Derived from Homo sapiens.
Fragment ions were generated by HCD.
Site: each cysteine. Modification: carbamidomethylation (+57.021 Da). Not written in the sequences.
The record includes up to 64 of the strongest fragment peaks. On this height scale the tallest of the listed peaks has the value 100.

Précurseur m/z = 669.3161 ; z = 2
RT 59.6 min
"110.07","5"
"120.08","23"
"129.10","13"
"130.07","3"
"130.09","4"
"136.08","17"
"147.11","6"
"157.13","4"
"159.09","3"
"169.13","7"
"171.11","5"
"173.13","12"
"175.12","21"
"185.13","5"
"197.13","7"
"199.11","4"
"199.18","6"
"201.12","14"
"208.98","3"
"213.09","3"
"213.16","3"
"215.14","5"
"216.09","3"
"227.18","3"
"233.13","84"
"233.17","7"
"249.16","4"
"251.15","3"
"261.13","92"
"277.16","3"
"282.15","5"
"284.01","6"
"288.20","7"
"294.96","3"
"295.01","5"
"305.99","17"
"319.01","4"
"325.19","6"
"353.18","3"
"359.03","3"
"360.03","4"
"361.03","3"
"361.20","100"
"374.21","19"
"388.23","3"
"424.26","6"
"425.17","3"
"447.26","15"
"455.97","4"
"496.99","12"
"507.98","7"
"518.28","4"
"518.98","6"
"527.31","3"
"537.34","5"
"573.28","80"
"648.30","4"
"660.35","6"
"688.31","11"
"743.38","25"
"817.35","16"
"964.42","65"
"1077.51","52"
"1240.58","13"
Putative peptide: PYIFEDPDWR
Estimated probability: 0.99
Molecular formula: C64H84N14O18; Explained intensity: 67%; Bond coverage: 8 of 9; Protein's organism: Homo sapiens; Neutral mass: 1336.618 Da
Assignments: imm. F = 120.08, imm. Y = 136.08, imm. W = 159.09, y1 = 175.12, internal-DP = 213.09, a2 = 233.13, internal-YI-CO = 249.16, b2 = 261.13, internal-YI = 277.16, y2 = 361.20, b3 = 374.21, y4 = 573.28, y5 = 688.31, y6 = 817.35, y7 = 964.42, y8 = 1077.51, y9 = 1240.58